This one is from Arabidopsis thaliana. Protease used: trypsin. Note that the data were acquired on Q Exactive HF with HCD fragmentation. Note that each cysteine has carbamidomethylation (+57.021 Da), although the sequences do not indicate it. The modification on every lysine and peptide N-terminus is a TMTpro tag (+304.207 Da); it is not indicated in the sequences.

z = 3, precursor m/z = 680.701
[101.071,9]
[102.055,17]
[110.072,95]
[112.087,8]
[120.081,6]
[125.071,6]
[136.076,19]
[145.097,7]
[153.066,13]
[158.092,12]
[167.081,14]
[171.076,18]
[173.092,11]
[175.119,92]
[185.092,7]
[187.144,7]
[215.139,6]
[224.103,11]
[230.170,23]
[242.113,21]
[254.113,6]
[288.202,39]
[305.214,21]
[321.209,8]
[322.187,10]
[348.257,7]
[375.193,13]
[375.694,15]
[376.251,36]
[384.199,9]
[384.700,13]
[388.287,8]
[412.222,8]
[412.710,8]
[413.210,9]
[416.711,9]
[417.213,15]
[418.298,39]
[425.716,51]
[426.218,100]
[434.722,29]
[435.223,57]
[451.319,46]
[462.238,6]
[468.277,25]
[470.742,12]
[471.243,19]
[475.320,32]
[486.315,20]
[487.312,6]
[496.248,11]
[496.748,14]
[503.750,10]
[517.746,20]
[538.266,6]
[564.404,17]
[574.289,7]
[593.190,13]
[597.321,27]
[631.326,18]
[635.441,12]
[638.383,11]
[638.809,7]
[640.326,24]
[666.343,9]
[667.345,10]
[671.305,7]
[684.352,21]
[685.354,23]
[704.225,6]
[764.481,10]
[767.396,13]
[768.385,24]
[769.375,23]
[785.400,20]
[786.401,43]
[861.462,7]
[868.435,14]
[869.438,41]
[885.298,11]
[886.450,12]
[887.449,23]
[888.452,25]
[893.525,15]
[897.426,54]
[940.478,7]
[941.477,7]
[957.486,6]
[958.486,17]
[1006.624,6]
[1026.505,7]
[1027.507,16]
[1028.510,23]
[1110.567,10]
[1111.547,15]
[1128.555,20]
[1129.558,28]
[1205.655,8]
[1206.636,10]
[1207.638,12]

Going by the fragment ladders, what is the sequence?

The precursor m/z of 680.701 at charge 3+ translates to a neutral mass of 2039.081 Da.

Series: y; read from: C-terminus; start: water plus a proton (19.018):
y1 451.319: +432.301 = K(+304.21)
y2 564.404: +113.085 = L/I
y3 635.441: +71.037 = A
y4 764.481: +129.040 = E
y5 893.525: +129.044 = E
Mass difference, last y ion to MH+: 1146.56 = an unassigned stretch

b series, read from the N-terminus, starting from a proton (1.007):
b1 468.277: +467.270 = Y with the terminal +304.21
b3 640.326: +172.049 = maybe D + G; order not shown
b4 769.375: +129.049 = E
b5 897.426: +128.051 = Q

From b 897.426, y 893.525 and the neutral mass: 250.14 = maybe H + L/I; order not shown

That gives Y{172.049}EQ{250.14}EEALK; these steps do not settle the rest. Each L may be isoleucine.

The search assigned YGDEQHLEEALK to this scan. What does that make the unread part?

- GD: calculated 172.048, observed 172.049
- HL: calculated 250.143, observed 250.14
The peptide's calculated mass is 2039.082 Da.

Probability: 99%
Fragment ions: Q immonium = 101.071; E immonium = 102.055; H immonium = 110.072; Y immonium = 136.076; tag ion = 305.214; y1 = 451.319; b1 = 468.277; b6++ = 517.746; y2 = 564.404; b7++ = 574.289; y3 = 635.441; b8++ = 638.809; b3 = 640.326; y4 = 764.481; b4 = 769.375; a5 = 869.438; y5 = 893.525; b5 = 897.426; b7-H2O = 1129.558